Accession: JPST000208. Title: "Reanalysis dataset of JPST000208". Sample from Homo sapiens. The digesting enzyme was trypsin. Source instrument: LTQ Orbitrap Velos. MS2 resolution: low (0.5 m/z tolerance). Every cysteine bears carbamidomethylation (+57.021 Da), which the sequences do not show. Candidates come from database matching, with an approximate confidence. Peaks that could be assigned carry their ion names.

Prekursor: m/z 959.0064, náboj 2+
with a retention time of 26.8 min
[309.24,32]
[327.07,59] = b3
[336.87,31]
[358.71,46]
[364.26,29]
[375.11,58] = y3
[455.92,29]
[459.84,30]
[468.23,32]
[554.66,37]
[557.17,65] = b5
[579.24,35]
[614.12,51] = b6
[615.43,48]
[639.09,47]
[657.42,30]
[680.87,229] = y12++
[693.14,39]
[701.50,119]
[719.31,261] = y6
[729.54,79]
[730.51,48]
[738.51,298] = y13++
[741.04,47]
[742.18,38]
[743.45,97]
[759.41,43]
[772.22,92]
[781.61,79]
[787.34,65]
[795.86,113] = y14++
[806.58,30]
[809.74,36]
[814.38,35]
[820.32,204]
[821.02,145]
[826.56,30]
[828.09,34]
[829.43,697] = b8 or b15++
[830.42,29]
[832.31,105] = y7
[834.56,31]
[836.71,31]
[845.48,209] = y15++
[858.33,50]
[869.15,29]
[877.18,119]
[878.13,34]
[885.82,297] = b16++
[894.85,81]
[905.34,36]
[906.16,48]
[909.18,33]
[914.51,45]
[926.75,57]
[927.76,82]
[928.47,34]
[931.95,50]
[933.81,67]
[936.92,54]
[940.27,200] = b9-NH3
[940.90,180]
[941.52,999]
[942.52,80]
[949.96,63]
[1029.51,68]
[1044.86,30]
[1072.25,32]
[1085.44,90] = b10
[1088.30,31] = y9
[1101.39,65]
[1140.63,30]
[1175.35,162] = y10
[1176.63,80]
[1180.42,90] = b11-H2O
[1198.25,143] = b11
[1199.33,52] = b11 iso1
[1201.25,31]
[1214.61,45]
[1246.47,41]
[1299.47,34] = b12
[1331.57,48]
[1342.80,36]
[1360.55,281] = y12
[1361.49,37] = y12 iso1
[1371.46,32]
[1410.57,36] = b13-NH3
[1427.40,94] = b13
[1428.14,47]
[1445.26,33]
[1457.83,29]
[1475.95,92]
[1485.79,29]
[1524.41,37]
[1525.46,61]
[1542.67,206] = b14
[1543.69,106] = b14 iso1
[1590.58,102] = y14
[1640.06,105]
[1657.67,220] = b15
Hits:
1) NIVDDGKSQKLTQDDIK: 99%
PTMs: none; Monoisotopic mass: 1915.9851 Da; Mass error: +6.9 ppm; Explained intensity: 47%; Backbone bonds with an ion: 14 of 16; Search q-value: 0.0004; Species: Homo sapiens; Residues the ladder does not order: N1-I2, Q9-K10